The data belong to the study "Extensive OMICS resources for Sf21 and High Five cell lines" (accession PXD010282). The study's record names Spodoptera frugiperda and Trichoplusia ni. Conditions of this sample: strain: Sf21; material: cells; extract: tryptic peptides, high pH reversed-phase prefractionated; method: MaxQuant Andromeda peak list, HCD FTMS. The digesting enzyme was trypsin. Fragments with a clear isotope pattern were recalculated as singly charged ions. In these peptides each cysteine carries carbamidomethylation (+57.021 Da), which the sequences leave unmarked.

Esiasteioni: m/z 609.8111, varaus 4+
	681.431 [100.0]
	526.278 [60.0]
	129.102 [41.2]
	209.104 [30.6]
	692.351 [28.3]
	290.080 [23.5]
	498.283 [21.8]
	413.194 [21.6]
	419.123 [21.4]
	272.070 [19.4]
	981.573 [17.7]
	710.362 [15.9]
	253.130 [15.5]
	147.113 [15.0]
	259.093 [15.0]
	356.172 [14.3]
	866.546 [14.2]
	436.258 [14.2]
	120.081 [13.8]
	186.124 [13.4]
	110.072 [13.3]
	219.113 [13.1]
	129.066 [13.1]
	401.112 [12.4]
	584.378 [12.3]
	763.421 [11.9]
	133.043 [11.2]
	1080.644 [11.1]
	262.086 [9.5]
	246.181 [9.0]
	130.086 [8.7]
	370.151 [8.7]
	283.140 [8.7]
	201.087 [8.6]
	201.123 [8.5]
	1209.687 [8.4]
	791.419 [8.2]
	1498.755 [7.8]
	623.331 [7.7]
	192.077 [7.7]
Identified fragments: y1 +K = 147.11, y2 +V = 246.18, y5 +PIQ = 584.38, y6 +P = 681.43, y8 +GK = 866.55, y9 +D = 981.57, y10 +V = 1080.64, y11 +E = 1209.69, y13 +CE = 1498.76, b2 +AH = 209.10, b3 +F = 356.17, b4 +G = 413.19, b5 +L = 526.28, b6 +P = 623.33, b7 +S = 710.36, y1-H2O = 129.10, y1-NH3 = 130.09, b7-H2O = 692.35, b8-H2O = 791.42, a5 = 498.28, internal GK = 186.12, internal EE = 259.09, internal EC-CO = 262.09, internal EC-H2O = 272.07, internal EC = 290.08, internal ECE-H2O = 401.11, internal ECE = 419.12, internal PPIQ = 436.26, imm(H) = 110.07, imm(F) = 120.08, imm(C(cam)) = 133.04
Match: AHFGLPSVECEEVDGKPPIQVK
Certainty: 99%
Calculated monoisotopic mass: 2435.2155 Da | Bond coverage: 15 of 21 | Precursor neutral mass: 2435.215 Da